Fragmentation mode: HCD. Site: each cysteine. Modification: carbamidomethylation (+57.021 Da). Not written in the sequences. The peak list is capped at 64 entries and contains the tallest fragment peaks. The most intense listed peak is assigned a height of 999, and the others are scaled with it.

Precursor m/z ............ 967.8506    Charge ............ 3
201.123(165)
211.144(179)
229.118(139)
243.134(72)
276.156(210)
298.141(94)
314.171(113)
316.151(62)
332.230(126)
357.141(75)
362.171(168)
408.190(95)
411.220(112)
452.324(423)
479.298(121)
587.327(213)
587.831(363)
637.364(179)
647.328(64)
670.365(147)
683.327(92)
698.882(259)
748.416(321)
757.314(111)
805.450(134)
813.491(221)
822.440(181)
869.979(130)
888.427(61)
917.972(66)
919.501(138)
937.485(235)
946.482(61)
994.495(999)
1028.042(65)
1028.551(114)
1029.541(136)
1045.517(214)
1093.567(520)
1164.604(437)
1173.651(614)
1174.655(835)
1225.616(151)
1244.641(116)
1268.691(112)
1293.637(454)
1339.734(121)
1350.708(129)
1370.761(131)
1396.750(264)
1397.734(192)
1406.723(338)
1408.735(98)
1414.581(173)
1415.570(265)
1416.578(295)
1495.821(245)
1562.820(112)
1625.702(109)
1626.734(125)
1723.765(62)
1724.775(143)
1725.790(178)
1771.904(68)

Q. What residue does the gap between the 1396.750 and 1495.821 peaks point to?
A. Subtraction gives 99.071, which matches the residue mass of valine (V) (99.068).

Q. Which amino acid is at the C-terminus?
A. G (glycine).

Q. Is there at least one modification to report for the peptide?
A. Nope.

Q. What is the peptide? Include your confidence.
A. KPLLPYTPGSDVAGVIEAVGDNASAFKKG
Est. probability: 99%

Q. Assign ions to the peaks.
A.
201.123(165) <?>
211.144(179) <internal PL>
229.118(139) <?>
243.134(72) <internal IE>
276.156(210) <?>
298.141(94) <?>
314.171(113) <internal IEA>
316.151(62) <?>
332.230(126) <y3>
357.141(75) <internal PGSD>
362.171(168) <internal PYT>
408.190(95) <?>
411.220(112) <?>
452.324(423) <b4>
479.298(121) <y4>
587.327(213) <?>
587.831(363) <?>
637.364(179) <y6>
647.328(64) <y13++>
670.365(147) <b13++>
683.327(92) <?>
698.882(259) <b14++>
748.416(321) <b15++>
757.314(111) <?>
805.450(134) <?>
813.491(221) <b7>
822.440(181) <y8>
869.979(130) <?>
888.427(61) <?>
917.972(66) <?>
919.501(138) <?>
937.485(235) <y9>
946.482(61) <?>
994.495(999) <y10>
1028.042(65) <?>
1028.551(114) <?>
1029.541(136) <?>
1045.517(214) <?>
1093.567(520) <y11>
1164.604(437) <y12>
1173.651(614) <?>
1174.655(835) <?>
1225.616(151) <y25++>
1244.641(116) <?>
1268.691(112) <b12>
1293.637(454) <y13>
1339.734(121) <b13>
1350.708(129) <?>
1370.761(131) <?>
1396.750(264) <b14>
1397.734(192) <?>
1406.723(338) <y14>
1408.735(98) <?>
1414.581(173) <?>
1415.570(265) <?>
1416.578(295) <?>
1495.821(245) <b15>
1562.820(112) <y16>
1625.702(109) <?>
1626.734(125) <?>
1723.765(62) <?>
1724.775(143) <?>
1725.790(178) <?>
1771.904(68) <?>

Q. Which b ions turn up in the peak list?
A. b4, b7, b12, b13, b14 and b15.